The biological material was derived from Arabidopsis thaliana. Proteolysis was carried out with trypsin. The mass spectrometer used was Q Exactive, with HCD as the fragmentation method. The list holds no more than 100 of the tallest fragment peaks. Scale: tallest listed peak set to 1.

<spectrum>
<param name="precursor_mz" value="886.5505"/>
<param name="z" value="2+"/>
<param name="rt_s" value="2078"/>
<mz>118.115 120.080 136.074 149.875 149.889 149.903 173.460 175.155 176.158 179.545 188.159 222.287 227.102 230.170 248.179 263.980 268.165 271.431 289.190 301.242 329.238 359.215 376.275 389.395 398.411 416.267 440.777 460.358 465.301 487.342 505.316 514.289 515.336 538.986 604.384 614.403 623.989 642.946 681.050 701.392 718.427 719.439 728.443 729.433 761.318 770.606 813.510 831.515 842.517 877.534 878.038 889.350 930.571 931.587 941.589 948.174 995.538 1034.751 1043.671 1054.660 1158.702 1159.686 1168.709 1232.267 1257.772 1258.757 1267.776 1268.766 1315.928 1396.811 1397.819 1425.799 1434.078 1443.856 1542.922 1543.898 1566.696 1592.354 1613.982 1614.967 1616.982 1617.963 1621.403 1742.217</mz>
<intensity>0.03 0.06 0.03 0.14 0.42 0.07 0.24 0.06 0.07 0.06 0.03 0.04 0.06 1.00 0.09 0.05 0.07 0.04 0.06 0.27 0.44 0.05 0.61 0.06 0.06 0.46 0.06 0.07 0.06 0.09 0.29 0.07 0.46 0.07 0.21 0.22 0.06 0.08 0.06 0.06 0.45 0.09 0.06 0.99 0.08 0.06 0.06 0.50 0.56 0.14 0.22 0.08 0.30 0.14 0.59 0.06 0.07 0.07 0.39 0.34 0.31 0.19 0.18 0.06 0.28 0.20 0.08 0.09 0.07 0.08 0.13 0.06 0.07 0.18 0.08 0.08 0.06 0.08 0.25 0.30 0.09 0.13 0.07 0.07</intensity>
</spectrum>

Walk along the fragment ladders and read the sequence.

Since the precursor at m/z 886.5505 has charge 2+, its neutral mass is 1771.086 Da.

y ions, from the C-terminus, starting at water plus a proton (19.018):
y1 376.275: +357.257 = K(+229.16)
y2 505.316: +129.041 = E
y3 604.384: +99.068 = V
y4 718.427: +114.043 = N
y5 831.515: +113.088 = L/I
y6 930.571: +99.056 = V
y7 1043.671: +113.100 = L/I
y8 1158.702: +115.031 = D
y9 1257.772: +99.070 = V
y? 1443.856: +186.084 = perhaps W, or A + D, or E + G, or S + V (order unknown)
Last y ion to MH+: 328.24 = V with the terminal +229.16

b series read N-terminus first; origin at a proton (1.007):
b1 329.238: +328.231 = V with the terminal +229.16
b2 416.267: +87.029 = S
b3 515.336: +99.069 = V
b4 614.403: +99.067 = V
b5 729.433: +115.030 = D
b6 842.517: +113.084 = L/I
b7 941.589: +99.072 = V
b8 1054.660: +113.071 = L/I
b9 1168.709: +114.049 = N
b10 1267.776: +99.067 = V
b11 1396.811: +129.035 = E
The last b ion falls 357.27 short of MH+ minus water, which corresponds to K(+229.16)

Result: [TMT6plex]-VSVVDLVINVEK[TMT6plex], 1771.086 Da (calculated). Note that the steps do not separate L from I.

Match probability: 0.99
What each peak is: 376.275 (y1); 505.316 (y2); 604.384 (y3); 718.427 (y4); 831.515 (y5); 930.571 (y6); 1043.671 (y7); 1158.702 (y8); 1257.772 (y9); 1443.856 (y11); 329.238 (b1); 416.267 (b2); 515.336 (b3); 614.403 (b4); 729.433 (b5); 842.517 (b6); 941.589 (b7); 1054.660 (b8); 1168.709 (b9); 1267.776 (b10); 1396.811 (b11); 701.392 (y4-17); 813.510 (y5-18); 301.242 (a1); 487.342 (a3); 877.534 (precursor-18^2+); 878.038 (precursor-17^2+); 230.170 (tag ion); 1397.819 (b11 M+1)